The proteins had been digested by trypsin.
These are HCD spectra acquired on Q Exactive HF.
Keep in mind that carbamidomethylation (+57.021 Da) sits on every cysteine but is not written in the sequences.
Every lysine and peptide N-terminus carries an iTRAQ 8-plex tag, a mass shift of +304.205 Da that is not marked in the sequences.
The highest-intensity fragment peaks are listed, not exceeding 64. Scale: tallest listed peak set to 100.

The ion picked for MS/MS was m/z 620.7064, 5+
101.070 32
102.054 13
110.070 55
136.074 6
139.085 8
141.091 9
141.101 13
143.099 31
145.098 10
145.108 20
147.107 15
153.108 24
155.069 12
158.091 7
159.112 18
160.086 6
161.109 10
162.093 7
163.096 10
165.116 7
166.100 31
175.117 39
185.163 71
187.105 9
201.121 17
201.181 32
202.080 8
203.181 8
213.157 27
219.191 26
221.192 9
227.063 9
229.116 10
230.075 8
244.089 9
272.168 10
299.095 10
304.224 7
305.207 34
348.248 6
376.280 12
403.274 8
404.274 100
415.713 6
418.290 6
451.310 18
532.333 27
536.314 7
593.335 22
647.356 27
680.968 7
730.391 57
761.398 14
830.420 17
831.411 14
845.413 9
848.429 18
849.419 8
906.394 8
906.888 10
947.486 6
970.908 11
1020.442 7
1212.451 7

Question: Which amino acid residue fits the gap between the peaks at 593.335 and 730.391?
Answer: The spacing of 137.056 matches histidine (H), whose residue mass is 137.059.

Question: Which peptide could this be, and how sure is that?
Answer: VQDNSVLVEGNHEEREDDHGFITR
Match confidence: 99%

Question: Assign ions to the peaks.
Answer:
y1 +R: 175.117
y4 +FIT: 536.314
y5 +G: 593.335
y6 +H: 730.391
y7 +D: 845.413
y15++: 906.394
y16++ +E: 970.908
y17++ +V: 1020.442
b1 +V: 404.274
b2 +Q: 532.333
b3 +D: 647.356
b4 +N: 761.398
b5 +S: 848.429
b6 +V: 947.486
y1-NH3: 158.091
b5-H2O: 830.420
b5-NH3: 831.411
a1: 376.280
immonium Q: 101.070
immonium E: 102.054
immonium H: 110.070
tag ion: 305.207
y15++ iso1: 906.888

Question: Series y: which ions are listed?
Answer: y1, y4, y5, y6, y7, y15, y16 and y17.

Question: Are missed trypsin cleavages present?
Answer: Missed cleavages: 1; C-terminal to R15.

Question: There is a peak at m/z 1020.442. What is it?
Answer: m/z 1020.442: y17++, the last 17 residues (VEGNHEEREDDHGFITR), charge 2+.

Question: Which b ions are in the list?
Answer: b1, b2, b3, b4, b5 and b6.